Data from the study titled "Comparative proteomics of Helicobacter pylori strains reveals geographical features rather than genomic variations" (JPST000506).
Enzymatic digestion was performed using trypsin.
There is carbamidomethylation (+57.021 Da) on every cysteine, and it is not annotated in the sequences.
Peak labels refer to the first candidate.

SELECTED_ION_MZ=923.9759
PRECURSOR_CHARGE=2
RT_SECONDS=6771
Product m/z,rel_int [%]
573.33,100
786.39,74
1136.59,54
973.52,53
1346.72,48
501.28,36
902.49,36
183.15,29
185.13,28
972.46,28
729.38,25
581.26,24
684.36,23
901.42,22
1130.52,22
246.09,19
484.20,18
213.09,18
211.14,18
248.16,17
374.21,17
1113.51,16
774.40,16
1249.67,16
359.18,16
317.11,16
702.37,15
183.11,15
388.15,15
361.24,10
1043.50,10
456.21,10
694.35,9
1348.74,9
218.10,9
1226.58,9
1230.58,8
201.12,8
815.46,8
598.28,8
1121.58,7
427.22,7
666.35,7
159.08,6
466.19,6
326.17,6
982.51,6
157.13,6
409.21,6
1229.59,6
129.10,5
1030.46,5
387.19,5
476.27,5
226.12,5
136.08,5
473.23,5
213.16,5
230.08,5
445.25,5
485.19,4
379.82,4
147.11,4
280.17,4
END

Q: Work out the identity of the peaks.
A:
147.11 y1
248.16 y2
361.24 y3
476.27 y4
573.33 y5
702.37 y6
815.46 y7
902.49 y8
973.52 y9
1136.59 y10
1249.67 y11
1346.72 y12
185.13 b2
387.19 b4
598.28 b6
129.10 y1-H2O
684.36 y6-H2O
484.20 b5-NH3
581.26 b6-NH3
694.35 b7-NH3
157.13 a2
159.08 AS internal
183.11 SI-H2O internal
183.15 PI-CO internal
201.12 SI internal
211.14 PI internal
213.09 PD internal
230.08 DN internal
317.11 SDN internal
326.17 PDI internal
374.21 PIY internal
388.15 ASDN internal
427.22 SIEP internal
445.25 PIYA internal
136.08 imm Y

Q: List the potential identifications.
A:
1. IASDNPIYASIEPDITK	0.99

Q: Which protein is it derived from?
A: CagY protein (cagY, E0WIK7, Helicobacter pylori), residues 1804 to 1820; the same sequence is also encoded elsewhere (other genes: 32).

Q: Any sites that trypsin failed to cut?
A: No site was missed.

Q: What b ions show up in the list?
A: b2, b4 and b6.

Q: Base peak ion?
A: For m/z 573.33, the assignment is y5: the last 5 residues (PDITK), charge 1+.